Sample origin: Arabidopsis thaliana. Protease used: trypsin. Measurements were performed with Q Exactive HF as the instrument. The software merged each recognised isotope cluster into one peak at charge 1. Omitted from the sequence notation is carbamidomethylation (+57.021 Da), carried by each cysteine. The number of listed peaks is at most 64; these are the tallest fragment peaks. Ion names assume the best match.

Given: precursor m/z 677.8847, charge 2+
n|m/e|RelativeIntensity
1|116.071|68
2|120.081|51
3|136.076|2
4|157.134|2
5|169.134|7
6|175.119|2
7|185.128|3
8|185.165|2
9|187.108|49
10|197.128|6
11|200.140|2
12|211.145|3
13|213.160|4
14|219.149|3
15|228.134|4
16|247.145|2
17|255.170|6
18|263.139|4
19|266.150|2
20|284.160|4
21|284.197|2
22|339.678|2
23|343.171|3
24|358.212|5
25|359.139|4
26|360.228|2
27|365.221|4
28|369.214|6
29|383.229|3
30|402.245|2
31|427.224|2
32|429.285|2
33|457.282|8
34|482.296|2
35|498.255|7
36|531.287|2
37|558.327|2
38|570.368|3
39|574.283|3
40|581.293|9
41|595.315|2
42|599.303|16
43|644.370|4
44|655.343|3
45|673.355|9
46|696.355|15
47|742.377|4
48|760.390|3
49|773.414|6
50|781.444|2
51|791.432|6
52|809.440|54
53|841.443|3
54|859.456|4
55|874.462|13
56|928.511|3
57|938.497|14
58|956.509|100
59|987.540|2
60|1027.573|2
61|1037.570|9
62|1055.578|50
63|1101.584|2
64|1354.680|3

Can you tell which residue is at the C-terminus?
P, proline.

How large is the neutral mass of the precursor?
It comes to 1353.755 Da, via (m/z − 1.00728) × 2.

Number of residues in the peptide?
Residues: 13.

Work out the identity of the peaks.
y1 +P 116.071, y2 +A 187.108, b2 +PV 197.128, b3 +S 284.160, b4 +V 383.229, b5 +D 498.255, b6 +T 599.303, b7 +P 696.355, b8 +L 809.440, b9 +F 956.509, b10 +V 1055.578, b3-H2O 266.150, b4-H2O 365.221, b6-H2O 581.293, b8-H2O 791.432, b9-H2O 938.497, b10-H2O 1037.570, a2 169.134, a8 781.444, a9 928.511, int(IA-CO) 157.134, int(IA) 185.128, int(VI-CO) 185.165, int(PL) 211.145, int(VI) 213.160, int(FV-CO) 219.149, int(FV) 247.145, int(VIA) 284.197, int(PLF) 358.212, int(LFV) 360.228, int(PLFV) 457.282, int(PLFVI) 570.368, F immonium 120.081

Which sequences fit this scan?
PVSVDTPLFVIAP [99%]

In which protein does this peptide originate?
Biotin carboxyl carrier protein of acetyl-CoA carboxylase 2, chloroplastic (BCCP2, Q9LLC1), residues 243 to 255; the same sequence is also encoded elsewhere (other genes: 1).

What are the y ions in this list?
y1 and y2.